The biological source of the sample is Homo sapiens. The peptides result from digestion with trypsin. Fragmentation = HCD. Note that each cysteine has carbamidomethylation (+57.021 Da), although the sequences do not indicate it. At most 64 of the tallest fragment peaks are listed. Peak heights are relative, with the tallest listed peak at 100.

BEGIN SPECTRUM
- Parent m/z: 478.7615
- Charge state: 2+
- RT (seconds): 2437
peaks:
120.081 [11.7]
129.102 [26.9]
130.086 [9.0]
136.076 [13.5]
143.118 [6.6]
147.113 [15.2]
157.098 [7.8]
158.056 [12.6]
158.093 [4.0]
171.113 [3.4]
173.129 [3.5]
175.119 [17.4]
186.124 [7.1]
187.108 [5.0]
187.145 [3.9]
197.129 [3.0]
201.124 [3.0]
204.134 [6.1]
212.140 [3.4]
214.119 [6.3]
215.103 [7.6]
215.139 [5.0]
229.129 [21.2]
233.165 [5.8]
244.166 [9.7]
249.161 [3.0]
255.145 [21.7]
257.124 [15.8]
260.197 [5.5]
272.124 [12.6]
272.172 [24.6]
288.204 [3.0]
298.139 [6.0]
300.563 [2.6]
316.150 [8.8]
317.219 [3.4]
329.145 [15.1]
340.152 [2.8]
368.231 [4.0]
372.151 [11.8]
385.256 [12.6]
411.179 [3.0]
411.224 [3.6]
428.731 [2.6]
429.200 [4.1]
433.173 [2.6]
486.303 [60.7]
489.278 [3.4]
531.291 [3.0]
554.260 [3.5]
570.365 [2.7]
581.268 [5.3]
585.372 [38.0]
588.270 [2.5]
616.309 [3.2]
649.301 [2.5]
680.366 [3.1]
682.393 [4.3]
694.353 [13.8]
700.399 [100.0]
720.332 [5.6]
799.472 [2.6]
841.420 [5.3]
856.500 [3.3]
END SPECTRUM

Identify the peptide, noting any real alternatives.
[+43.0058]-GGVDVTLPR [almost certain, 99%]

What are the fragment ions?
700.399 y6, 486.303 y4, 585.372 y5, 129.102 internal GV-CO, 272.172 y2, 255.145 y2-NH3, 229.129 a3, 175.119 y1, 257.124 b3, 385.256 y3, 272.124 internal GVD, 158.056 b2, 372.151 b4, 316.150 internal DVT, 157.098 internal GV, 215.103 internal VD, 298.139 internal DVT-H2O, 187.108 internal VD-CO, 215.139 internal TL, 682.393 y6-H2O, 158.093 y1-NH3, 368.231 y3-NH3, 187.145 internal TL-CO, 173.129 internal VT-CO, 554.260 b6-H2O, 197.129 internal TL-H2O, 201.124 internal VT, 799.472 y7

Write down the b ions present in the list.
b2, b3 and b4.

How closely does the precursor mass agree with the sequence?
That is an error of -0.3 ppm, since the calculated m/z is 478.7616.